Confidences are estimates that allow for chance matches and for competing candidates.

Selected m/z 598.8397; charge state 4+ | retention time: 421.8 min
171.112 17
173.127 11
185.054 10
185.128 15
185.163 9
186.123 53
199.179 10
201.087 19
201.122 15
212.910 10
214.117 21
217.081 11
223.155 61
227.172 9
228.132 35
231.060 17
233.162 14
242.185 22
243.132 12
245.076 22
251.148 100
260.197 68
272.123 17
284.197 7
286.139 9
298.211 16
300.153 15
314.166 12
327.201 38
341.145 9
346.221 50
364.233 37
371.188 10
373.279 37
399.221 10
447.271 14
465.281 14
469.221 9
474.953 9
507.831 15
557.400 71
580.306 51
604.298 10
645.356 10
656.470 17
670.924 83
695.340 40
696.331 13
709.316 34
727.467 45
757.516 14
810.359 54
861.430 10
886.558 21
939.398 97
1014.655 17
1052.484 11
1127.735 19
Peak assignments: 260.197 is y2, 373.279 is y3, 557.400 is y5, 656.470 is y6, 757.516 is y7, 886.558 is y8, 1014.655 is y9, 507.831 is y9²⁺, 1127.735 is y10, 670.924 is y12²⁺, 727.467 is y13²⁺, 251.148 is b2, 364.233 is b3, 465.281 is b4, 580.306 is b5, 695.340 is b6, 810.359 is b7, 939.398 is b8, 1052.484 is b9, 242.185 is y2-H2O, 346.221 is b3-H2O, 447.271 is b4-H2O, 223.155 is a2, 171.112 is int VA, 173.127 is int TV-CO, 185.128 is int AL, 186.123 is int NV-CO, 199.179 is int IL-CO, 201.122 is int TV, 214.117 is int NV, 217.081 is int TD, 227.172 is int IL, 228.132 is int IN, 231.060 is int DD, 243.132 is int EI, 245.076 is int DE, 284.197 is int VAL, 298.211 is int ALI, 327.201 is int INV
Candidate peptides:
* HILTDDDEINVLKETVALILK [high]
Modified residues: none
Molecular formula: C107H182N26O35
Calculated monoisotopic mass: 2391.3261 Da
Precursor error: +1.5 ppm
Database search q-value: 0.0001
Protein match: HEAT repeat-containing protein 1 (TRIADDRAFT_58870, B3S3W5)
Protein positions: 333-353

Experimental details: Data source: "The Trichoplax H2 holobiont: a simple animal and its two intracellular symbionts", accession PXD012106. Taxonomy: Trichoplax sp. H2. Recorded for this sample: material: whole animals. The enzyme used for digestion was trypsin. Instrument: Q Exactive; fragmentation: HCD.